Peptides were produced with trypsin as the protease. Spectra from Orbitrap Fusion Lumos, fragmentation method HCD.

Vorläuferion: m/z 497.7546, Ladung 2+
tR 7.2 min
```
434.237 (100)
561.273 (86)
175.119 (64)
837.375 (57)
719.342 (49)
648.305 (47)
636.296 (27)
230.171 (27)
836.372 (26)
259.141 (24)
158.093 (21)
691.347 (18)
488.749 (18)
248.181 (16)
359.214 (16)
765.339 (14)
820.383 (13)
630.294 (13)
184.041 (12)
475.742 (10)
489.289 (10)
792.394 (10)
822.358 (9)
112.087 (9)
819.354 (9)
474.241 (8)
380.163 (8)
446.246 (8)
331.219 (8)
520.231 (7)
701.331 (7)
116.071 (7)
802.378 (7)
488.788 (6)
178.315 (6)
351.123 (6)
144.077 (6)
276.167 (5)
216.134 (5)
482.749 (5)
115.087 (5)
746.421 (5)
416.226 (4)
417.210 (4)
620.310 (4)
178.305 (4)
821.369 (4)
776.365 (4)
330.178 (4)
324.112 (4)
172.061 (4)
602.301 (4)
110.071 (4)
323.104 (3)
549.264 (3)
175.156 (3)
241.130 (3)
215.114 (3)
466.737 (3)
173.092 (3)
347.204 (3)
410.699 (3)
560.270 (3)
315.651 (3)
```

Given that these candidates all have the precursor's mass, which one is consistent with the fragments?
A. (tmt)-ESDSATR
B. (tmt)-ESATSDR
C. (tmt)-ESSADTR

Option A, (tmt)-ESDSATR. Number of matched b and y ions: 12 for A, 6 for B and 8 for C.

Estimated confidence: 99%
What each peak is: 112.087 -> immonium R-NH3, 158.093 -> y1-NH3+, 173.092 -> internal AT, 175.119 -> y1+, 230.171 -> cleaved tag, 259.141 -> y2-NH3+, 276.167 -> y2+, 330.178 -> y3-NH3+, 331.219 -> a1+, 347.204 -> y3+, 359.214 -> b1+, 416.226 -> y4-H2O+, 417.210 -> y4-NH3+, 434.237 -> y4+, 446.246 -> b2+, 488.749 -> precursor-H2O++, 549.264 -> y5+, 561.273 -> b3+, 620.310 -> a4+, 630.294 -> b4-H2O+, 636.296 -> y6+, 648.305 -> b4+, 691.347 -> a5+, 701.331 -> b5-H2O+, 719.342 -> b5+, 792.394 -> a6+, 802.378 -> b6-H2O+, 820.383 -> b6+